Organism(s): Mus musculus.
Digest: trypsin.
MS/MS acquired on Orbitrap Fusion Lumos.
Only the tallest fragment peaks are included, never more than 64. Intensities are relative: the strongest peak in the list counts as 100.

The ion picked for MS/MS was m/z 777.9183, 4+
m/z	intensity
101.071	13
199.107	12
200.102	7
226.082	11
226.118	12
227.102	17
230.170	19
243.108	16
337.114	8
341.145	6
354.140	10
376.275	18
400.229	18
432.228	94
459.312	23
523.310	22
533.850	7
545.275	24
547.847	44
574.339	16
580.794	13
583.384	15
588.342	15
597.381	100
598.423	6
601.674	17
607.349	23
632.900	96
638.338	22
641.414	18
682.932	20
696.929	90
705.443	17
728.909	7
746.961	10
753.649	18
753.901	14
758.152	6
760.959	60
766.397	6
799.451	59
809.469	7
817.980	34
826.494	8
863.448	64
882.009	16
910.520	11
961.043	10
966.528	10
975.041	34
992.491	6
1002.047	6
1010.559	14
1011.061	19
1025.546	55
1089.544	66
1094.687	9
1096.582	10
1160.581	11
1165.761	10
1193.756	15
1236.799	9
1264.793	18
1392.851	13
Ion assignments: b9++ 597.381; b10++ 632.900; y5++ 432.228; b11++ 696.929; y7 1089.544; y5 863.448; b12++ 760.959; y5-CH4SO 799.451; y7-CH4SO 1025.546; b8++ 547.847; b13++ 817.980; b16++ 975.041; y7++ 545.275; y2-CH4SO 459.312; y3 638.338; y2 523.310; intact tag 230.170; b17++ isotope 1011.061; y5-CH4SO++ 400.229; b10 1264.793; y1 376.275; int PE 227.102; int QN 243.108; b14++ 882.009; y3-CH4SO 574.339; b9 1193.756; b17++ 1010.559; b11 1392.851; immonium Q 101.071; y8++ 580.794; int PE-CO 199.107; int PQ 226.118; b15++ 910.520; y8 1160.581; a9 1165.761; y8-CH4SO 1096.582; b16-NH3++ 966.528; b8 1094.687; a10 1236.799; b13-NH3++ 809.469; int AQ 200.102; y6 992.491; int PQD 341.145; y4 766.397; b3 598.423; b17-NH3++ 1002.047
Putative IDs:
#1 (+229.16)-VLRPQVTAVAQQNQGEAPEPQDM(+15.99)K(+229.16), 0.99
Mods: a TMT 6/10/11-plex tag on the N-terminus, oxidation on M23 and a TMT 6/10/11-plex tag on K24; Precursor error: +0.1 ppm; Explained intensity: 84%; Protein's organism: Mus musculus; Observed mass: 3107.644 Da